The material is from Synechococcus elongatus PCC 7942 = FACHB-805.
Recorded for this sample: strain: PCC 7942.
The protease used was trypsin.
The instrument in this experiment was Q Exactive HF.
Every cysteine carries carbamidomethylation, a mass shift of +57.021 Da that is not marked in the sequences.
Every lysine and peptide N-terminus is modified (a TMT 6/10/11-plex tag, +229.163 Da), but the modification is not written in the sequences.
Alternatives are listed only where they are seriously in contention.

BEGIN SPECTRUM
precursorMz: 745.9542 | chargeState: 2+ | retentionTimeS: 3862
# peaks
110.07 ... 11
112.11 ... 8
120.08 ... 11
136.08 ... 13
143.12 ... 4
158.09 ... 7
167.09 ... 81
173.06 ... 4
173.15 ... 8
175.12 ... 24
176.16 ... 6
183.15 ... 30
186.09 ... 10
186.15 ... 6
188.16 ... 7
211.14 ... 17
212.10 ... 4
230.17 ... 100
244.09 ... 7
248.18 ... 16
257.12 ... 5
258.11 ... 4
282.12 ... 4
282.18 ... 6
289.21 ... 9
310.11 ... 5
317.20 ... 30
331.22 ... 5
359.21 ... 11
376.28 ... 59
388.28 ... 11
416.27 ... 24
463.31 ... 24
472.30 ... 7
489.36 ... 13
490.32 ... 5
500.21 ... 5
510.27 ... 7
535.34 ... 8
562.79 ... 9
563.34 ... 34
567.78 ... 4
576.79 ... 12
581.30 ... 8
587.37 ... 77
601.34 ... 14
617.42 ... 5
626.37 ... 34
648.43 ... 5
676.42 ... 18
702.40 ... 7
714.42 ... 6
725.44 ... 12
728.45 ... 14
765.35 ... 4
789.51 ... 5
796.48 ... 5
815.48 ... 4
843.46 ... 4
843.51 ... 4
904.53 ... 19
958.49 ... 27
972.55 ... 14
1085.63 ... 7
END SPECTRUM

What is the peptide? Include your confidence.
SVFIIDPNK [0.99]

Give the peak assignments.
{"376.28": "y1+", "490.32": "y2+", "587.37": "y3+", "702.40": "y4+", "815.48": "y5+", "317.20": "b1+", "416.27": "b2+", "563.34": "b3+", "676.42": "b4+", "789.51": "b5+", "904.53": "b6+", "289.21": "a1+", "388.28": "a2+", "535.34": "a3+", "648.43": "a4+", "120.08": "immonium F", "230.17": "whole tag"}

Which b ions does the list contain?
b1, b2, b3, b4, b5 and b6.

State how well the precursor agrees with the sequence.
The mass error is +1.9 ppm, as the calculated m/z is 745.9528.

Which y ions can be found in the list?
y1, y2, y3, y4 and y5.

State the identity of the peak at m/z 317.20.
Peak m/z 317.20 -> b1+: the first residue (S), charge 1+.